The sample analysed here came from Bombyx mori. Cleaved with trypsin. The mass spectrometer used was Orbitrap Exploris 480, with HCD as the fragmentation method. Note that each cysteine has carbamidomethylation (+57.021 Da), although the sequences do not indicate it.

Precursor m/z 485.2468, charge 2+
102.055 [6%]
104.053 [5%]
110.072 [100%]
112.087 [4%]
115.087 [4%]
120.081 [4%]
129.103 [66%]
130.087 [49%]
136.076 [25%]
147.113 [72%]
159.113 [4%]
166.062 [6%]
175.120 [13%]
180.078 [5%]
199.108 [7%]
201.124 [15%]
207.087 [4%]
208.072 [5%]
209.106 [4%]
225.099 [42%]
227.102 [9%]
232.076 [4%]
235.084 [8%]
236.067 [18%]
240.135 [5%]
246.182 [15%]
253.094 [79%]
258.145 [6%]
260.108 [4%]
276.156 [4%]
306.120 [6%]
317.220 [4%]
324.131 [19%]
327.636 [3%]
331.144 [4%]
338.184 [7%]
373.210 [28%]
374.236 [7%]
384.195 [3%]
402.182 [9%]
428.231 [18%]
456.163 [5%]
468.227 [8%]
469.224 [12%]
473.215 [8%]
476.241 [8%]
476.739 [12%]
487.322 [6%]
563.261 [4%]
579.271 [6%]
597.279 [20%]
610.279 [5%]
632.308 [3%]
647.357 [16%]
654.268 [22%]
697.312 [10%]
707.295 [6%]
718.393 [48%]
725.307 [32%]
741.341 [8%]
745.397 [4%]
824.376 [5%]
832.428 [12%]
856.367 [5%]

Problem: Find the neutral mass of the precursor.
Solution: It comes to 968.479 Da, via (m/z − 1.00728) × 2.

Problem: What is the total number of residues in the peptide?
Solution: Number of residues: 8.

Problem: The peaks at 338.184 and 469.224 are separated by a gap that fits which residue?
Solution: gap=131.040; residue=methionine (M); residue mass=131.040

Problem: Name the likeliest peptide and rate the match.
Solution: HSLMQPEK
P(correct): 99%
Could also be: -

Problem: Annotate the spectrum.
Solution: 102.06 -> imm(E); 104.05 -> imm(M); 110.07 -> imm(H); 129.10 -> y_1-H2O; 130.09 -> y_1-NH3; 147.11 -> y_1; 199.11 -> int PE-CO; 201.12 -> int SL; 207.09 -> b_2-H2O; 225.10 -> b_2; 227.10 -> int PE; 258.15 -> y_2-H2O; 260.11 -> int MQ; 276.16 -> y_2; 338.18 -> b_3; 373.21 -> y_3; 469.22 -> b_4; 476.24 -> parent-H2O++; 579.27 -> b_5-H2O; 597.28 -> b_5; 632.31 -> y_5; 745.40 -> y_6; 832.43 -> y_7

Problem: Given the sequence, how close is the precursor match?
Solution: The mass error is +4.2 ppm, as the calculated m/z is 485.2448.

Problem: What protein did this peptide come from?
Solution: TNFSF13 (100862756, E9JEJ1), residues 138 to 145.

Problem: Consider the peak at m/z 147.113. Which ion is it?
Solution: m/z 147.113 corresponds to y_1, i.e. the last residue (K), charge 1+.